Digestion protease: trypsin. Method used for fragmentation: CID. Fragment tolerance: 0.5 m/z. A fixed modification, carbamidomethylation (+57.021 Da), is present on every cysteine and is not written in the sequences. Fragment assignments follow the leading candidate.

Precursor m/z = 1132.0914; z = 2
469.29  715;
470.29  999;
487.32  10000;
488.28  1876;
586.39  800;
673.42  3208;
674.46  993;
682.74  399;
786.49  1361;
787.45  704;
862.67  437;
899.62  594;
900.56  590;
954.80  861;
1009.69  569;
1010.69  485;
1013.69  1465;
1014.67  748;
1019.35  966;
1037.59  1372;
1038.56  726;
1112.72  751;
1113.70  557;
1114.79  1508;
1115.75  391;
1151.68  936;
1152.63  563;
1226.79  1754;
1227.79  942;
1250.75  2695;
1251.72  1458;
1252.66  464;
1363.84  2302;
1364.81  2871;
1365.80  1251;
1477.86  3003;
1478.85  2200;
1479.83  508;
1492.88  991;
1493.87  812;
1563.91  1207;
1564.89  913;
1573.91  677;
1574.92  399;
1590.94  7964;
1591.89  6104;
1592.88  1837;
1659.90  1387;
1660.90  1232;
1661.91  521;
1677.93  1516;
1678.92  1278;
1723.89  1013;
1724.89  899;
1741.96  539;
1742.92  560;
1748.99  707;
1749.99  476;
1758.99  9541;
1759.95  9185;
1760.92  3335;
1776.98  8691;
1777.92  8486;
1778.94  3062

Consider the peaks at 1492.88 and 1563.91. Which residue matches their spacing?
Gap: 71.03 | Match: alanine (A) | Residue mass: 71.04

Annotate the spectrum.
* 469.29 = y4-18
* 470.29 = y4-17
* 487.32 = y4
* 488.28 = y4 iso1
* 586.39 = y5
* 673.42 = y6
* 674.46 = y6 iso1
* 786.49 = y7
* 787.45 = y7 iso1
* 862.67 = y15^2+
* 899.62 = y8
* 900.56 = b8
* 954.80 = y17^2+
* 1009.69 = a9
* 1013.69 = y9
* 1014.67 = y9 iso1
* 1019.35 = y18^2+
* 1037.59 = b9
* 1038.56 = b9 iso1
* 1112.72 = y10
* 1113.70 = y10 iso1
* 1151.68 = b10
* 1152.63 = b10 iso1
* 1226.79 = y11
* 1227.79 = y11 iso1
* 1250.75 = b11
* 1251.72 = b11 iso1
* 1363.84 = y12
* 1364.81 = b12
* 1365.80 = b12 iso1
* 1477.86 = b13
* 1478.85 = b13 iso1
* 1492.88 = y13
* 1493.87 = y13 iso1
* 1563.91 = y14
* 1564.89 = y14 iso1
* 1573.91 = b14-17
* 1574.92 = b14-17 iso1
* 1590.94 = b14
* 1591.89 = b14 iso1
* 1659.90 = b15-18
* 1677.93 = b15
* 1678.92 = b15 iso1
* 1723.89 = y15
* 1724.89 = y15 iso1
* 1748.99 = a16
* 1758.99 = b16-18
* 1759.95 = b16-18 iso1
* 1776.98 = b16
* 1777.92 = b16 iso1

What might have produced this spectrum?
LIEALCAEHNVNLISVPENK
Confidence in the match: 99%
Competing matches: nothing close

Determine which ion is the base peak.
The peak at m/z 487.32 is the ion y4, which here means the last 4 residues (PENK), charge 1+.